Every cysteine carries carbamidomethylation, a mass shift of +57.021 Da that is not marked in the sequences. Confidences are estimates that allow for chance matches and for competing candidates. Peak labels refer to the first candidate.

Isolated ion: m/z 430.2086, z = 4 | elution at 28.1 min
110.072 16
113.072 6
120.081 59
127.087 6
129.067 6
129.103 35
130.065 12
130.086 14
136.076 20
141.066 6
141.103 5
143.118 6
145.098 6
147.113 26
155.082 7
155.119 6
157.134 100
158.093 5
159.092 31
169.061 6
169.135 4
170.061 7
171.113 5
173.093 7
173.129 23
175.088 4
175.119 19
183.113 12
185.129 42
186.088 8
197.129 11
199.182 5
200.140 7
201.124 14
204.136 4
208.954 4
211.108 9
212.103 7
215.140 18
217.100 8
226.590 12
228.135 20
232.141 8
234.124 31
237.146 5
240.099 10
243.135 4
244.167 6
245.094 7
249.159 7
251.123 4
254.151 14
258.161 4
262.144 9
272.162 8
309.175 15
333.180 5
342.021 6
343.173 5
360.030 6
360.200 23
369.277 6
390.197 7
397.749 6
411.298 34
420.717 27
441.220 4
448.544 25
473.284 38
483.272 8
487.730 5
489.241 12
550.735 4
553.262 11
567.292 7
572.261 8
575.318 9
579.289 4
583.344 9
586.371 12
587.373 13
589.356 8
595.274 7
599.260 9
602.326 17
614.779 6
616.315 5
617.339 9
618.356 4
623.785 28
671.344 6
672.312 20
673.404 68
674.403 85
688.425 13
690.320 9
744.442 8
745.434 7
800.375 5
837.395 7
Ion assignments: y_1 +K 147.113, y_2 +D 262.144, y_3 +A 333.180, y_4 +G 390.197, y_5 +Y 553.262, y_6 +H 690.320, y_7 +F 837.395, y_8^2 +H 487.730, y_11^2 +GGT 595.274, y_12^2 +G 623.785, y_13^2 +P 672.312, y_13^3 448.544, b_2 +IN 228.135, b_9^2 441.220, y_1-18 129.103, y_1-17 130.086, y_12-18^2 614.779, b_2-17 211.108, a_2 200.140, internal PGG 212.103, imm. H 110.072, imm. F 120.081, imm. Y 136.076
Top candidate: INFPGGGTHFHYGADK
Posterior probability: 0.99
Could also be: none close
Modified residues: none
Elemental formula: C79H108N22O22
Calculated mass: 1716.8009 Da
Matched intensity: 26%
Backbone bonds with an ion: 12 of 15
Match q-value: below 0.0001
Order not fixed by the main ion series: I1-N2, G6-T8

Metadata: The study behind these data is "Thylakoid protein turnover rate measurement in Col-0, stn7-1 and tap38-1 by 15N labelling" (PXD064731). This one is from Arabidopsis thaliana. The sample: strain: Col-0; genotype: wild type; treatment: 15N metabolic labelling. Digestion was done with trypsin. The instrument in this experiment was Orbitrap Exploris 240; ions were fragmented by HCD.